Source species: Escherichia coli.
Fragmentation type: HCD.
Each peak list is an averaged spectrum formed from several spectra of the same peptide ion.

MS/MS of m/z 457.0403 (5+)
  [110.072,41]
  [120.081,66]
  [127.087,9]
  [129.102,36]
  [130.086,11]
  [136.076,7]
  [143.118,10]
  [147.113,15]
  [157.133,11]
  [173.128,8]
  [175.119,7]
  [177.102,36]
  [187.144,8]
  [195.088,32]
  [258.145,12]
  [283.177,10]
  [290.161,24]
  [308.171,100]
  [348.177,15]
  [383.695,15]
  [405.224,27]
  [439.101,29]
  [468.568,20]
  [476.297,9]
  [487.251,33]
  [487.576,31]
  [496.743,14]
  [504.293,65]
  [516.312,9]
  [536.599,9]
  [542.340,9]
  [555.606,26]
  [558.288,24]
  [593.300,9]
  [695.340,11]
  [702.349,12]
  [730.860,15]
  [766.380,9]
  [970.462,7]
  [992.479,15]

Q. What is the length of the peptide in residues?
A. The peptide has 22 residues.

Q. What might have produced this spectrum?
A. HGIPVIGFGPGKEPEAHAPNEK (99%)

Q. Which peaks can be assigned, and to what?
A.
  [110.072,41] Imm-H
  [120.081,66] Imm-F
  [127.087,9] ?
  [129.102,36] y1-H2O+
  [130.086,11] y1-NH3+
  [136.076,7] ?
  [143.118,10] ?
  [147.113,15] y1+
  [157.133,11] ?
  [173.128,8] ?
  [175.119,7] ?
  [177.102,36] ?
  [187.144,8] ?
  [195.088,32] b2+
  [258.145,12] y2-H2O+
  [283.177,10] PGK internal
  [290.161,24] b3-H2O+
  [308.171,100] b3+
  [348.177,15] y6++
  [383.695,15] y7++
  [405.224,27] b4+
  [439.101,29] ?
  [468.568,20] y13+++
  [476.297,9] a5+
  [487.251,33] y4+
  [487.576,31] y14+++
  [496.743,14] y9++
  [504.293,65] b5+
  [516.312,9] ?
  [536.599,9] y15+++
  [542.340,9] ?
  [555.606,26] y16+++
  [558.288,24] y5+
  [593.300,9] y17+++
  [695.340,11] y6+
  [702.349,12] y13++
  [730.860,15] y14++
  [766.380,9] y7+
  [970.462,7] ?
  [992.479,15] y9+

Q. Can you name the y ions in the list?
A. y1, y4, y5, y6, y7, y9, y13, y14, y15, y16 and y17.

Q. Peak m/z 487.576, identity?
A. The ion y14+++ accounts for m/z 487.576: the last 14 residues (GPGKEPEAHAPNEK), charge 3+.